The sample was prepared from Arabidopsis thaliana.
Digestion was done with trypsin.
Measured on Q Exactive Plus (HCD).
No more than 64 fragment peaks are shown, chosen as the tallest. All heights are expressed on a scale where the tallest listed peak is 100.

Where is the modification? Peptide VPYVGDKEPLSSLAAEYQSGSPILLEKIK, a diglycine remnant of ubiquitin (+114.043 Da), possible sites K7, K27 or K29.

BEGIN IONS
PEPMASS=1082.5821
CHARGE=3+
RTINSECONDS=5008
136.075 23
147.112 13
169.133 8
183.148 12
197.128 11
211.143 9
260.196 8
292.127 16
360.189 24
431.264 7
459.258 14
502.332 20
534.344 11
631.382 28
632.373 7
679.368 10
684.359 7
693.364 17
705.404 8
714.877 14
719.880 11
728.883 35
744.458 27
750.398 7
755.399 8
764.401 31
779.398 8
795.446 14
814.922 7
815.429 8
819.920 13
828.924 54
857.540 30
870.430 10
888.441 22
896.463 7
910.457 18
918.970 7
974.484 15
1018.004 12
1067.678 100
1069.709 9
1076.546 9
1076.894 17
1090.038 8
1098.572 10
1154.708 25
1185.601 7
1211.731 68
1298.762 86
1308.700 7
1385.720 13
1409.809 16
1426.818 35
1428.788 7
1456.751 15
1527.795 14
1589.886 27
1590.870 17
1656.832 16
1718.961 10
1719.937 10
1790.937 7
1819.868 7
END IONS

Evidence: y(1)+ at 147.112 and y(2)+ at 260.196. Fits K27. Does not fit K29. Fits K27, not K7: y(8)+ at 1067.678, y(10)+ at 1211.731 and y(11)+ at 1298.762. The modification lies on K27, hence VPYVGDKEPLSSLAAEYQSGSPILLEK[GG]IK.

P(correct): 99%
Fragment assignments: Imm-Y (136.08) | y(1)+ (147.11) | a(2)+ (169.13) | internal PL-CO (183.15) | b(2)+ (197.13) | internal PL (211.14) | y(2)+ (260.20) | internal YQ (292.13) | b(3)+ (360.19) | a(4)+ (431.26) | b(4)+ (459.26) | y(3)+ (502.33) | y(8)++ (534.34) | y(4)+ (631.38) | b(13)-H2O++ (684.36) | b(13)++ (693.36) | y(12)-NH3++ (705.40) | b(14)-H2O++ (719.88) | b(14)++ (728.88) | y(5)+ (744.46) | b(15)-H2O++ (755.40) | b(15)++ (764.40) | y(13)++ (795.45) | b(16)-H2O++ (819.92) | b(16)++ (828.92) | y(6)+ (857.54) | b(8)-H2O+ (870.43) | b(8)+ (888.44) | b(17)++ (910.46) | b(18)++ (974.48) | b(19)++ (1018.00) | y(8)+ (1067.68) | p-NH3+++ (1076.89) | b(21)++ (1090.04) | b(10)+ (1098.57) | y(9)+ (1154.71) | b(11)+ (1185.60) | y(10)+ (1211.73) | y(11)+ (1298.76) | b(13)+ (1385.72) | y(12)-NH3+ (1409.81) | y(12)+ (1426.82) | b(14)+ (1456.75) | b(15)+ (1527.80) | y(13)+ (1589.89) | b(16)+ (1656.83)